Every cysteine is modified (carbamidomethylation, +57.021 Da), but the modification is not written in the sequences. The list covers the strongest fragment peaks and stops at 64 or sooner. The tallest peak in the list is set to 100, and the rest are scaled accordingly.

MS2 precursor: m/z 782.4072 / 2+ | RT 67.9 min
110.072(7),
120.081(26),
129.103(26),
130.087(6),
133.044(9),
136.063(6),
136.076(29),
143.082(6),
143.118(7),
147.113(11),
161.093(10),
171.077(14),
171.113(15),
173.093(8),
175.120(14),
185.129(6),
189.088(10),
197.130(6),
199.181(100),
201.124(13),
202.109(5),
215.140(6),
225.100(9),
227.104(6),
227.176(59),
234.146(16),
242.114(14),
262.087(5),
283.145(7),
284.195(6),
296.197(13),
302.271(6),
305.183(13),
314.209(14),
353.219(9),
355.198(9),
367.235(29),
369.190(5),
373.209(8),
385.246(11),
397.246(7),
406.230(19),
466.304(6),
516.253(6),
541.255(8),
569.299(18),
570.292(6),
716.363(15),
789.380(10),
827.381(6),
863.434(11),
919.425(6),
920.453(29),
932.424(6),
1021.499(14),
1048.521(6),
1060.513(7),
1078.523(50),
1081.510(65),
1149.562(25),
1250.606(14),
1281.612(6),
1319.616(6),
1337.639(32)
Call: LLSTAGTGFFYTASK
Probability: 0.99
Modifications: none
Calculated mass: 1562.7981 Da
Backbone bonds with an ion: 13 of 14
From protein: 50S ribosomal protein L33 (Esi_0120_0053, D7FIH2)
Position in protein: 13-27
Species: Ectocarpus siliculosus
Neutral mass: 1562.800 Da
Labelled peaks: 147.11 -> y1, 234.15 -> y2, 305.18 -> y3, 406.23 -> y4, 569.30 -> y5, 716.36 -> y6, 863.43 -> y7, 920.45 -> y8, 1021.50 -> y9, 1078.52 -> y10, 1149.56 -> y11, 1250.61 -> y12, 1337.64 -> y13, 227.18 -> b2, 314.21 -> b3, 129.10 -> y1-H2O, 130.09 -> y1-NH3, 1060.51 -> y10-H2O, 296.20 -> b3-H2O, 397.25 -> b4-H2O, 199.18 -> a2, 161.09 -> internal-ST-CO, 171.08 -> internal-ST-H2O, 173.09 -> internal-TA, 189.09 -> internal-ST, 201.12 -> internal-LS, 373.21 -> internal-LSTA, 120.08 -> Imm-F, 136.08 -> Imm-Y

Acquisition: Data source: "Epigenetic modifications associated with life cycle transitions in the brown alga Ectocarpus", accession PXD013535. The specimen is from Ectocarpus siliculosus. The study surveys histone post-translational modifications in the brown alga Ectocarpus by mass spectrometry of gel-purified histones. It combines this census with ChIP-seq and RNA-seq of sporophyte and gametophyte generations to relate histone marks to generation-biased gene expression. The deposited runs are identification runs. Experimental condition: strain: Ec32; material: histones from isolated nuclei; extract: acid-extracted histones, SDS-PAGE gel band, protease digest. The digesting enzyme was trypsin. For these measurements the instrument was Q Exactive HF-X and fragmentation was done by HCD.